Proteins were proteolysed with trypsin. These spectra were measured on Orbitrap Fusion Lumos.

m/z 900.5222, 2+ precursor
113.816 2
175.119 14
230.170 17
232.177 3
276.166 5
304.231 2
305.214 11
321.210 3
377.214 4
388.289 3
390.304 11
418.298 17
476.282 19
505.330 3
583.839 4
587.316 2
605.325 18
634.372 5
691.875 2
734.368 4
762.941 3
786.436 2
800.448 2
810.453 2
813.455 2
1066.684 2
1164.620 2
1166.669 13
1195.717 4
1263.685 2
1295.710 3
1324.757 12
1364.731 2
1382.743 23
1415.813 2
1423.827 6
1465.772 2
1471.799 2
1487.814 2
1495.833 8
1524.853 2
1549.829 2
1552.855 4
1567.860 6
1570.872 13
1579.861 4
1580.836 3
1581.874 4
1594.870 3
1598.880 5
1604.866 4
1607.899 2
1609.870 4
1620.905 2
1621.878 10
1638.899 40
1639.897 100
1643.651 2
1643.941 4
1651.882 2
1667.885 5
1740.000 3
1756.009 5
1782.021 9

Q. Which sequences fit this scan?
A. [+304.2071]-ISEK[+304.2071]EEVTTR
How sure: 99%

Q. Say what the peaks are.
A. 175.119 (y1); 276.166 (y2); 305.214 (intact tag); 377.214 (y3); 390.304 (a1); 418.298 (b1); 476.282 (y4); 505.330 (b2); 583.839 (y7++); 587.316 (y5-H2O); 605.325 (y5); 634.372 (b3); 691.875 (y9++); 734.368 (y6); 762.941 (b8++); 1066.684 (b4); 1166.669 (y7); 1195.717 (b5); 1295.710 (y8); 1324.757 (b6); 1364.731 (y9-H2O); 1382.743 (y9); 1423.827 (b7); 1607.899 (b9-H2O)

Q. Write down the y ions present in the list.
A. y1, y2, y3, y4, y5, y6, y7, y8 and y9.

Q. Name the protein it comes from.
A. Lamin-B2 (Lmnb2, P21619), residues 56 to 65.

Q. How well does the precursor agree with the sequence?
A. Calculated m/z: 900.5216; error: +0.7 ppm.

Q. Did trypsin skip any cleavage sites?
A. Yes: after K4 (1 in all).